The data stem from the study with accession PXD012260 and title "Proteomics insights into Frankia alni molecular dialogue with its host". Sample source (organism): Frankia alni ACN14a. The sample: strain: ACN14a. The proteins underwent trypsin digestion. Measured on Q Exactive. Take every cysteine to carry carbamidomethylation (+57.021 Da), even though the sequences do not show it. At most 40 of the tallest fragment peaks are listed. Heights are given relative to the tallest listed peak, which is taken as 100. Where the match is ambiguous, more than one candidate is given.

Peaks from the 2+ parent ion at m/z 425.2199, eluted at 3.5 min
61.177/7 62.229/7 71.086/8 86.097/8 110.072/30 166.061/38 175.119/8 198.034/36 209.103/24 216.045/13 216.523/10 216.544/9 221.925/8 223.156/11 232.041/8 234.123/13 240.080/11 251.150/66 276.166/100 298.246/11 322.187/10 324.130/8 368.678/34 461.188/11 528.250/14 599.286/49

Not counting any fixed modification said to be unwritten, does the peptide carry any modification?
Modifications to report: none.

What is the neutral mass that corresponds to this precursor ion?
Take the m/z, subtract 1.00728, multiply what remains by 2, and you get 848.425 Da.

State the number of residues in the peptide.
Peptide length = 7 residues.

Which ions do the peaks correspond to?
175.12 = y1+ +R, 276.17 = y2+ +T, 528.25 = y4+ +HD, 599.29 = y5+ +A, 368.68 = y6++ +H, 251.15 = b2+ +LH, 322.19 = b3+ +A, 223.16 = a2+, 209.10 = internal HA, 324.13 = internal AHD, 461.19 = internal HAHD, 86.10 = immonium L/I, 110.07 = immonium H

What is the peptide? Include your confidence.
LHAHDTR
Match probability: 0.99
Runners-up: none

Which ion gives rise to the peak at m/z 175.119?
m/z 175.119 is assigned as y1+, that is, the last residue (R), charge 1+.

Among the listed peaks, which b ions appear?
b2 and b3.

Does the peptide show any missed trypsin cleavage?
No, none.

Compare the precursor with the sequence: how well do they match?
That is an error of -0.1 ppm, since the calculated m/z is 425.2199.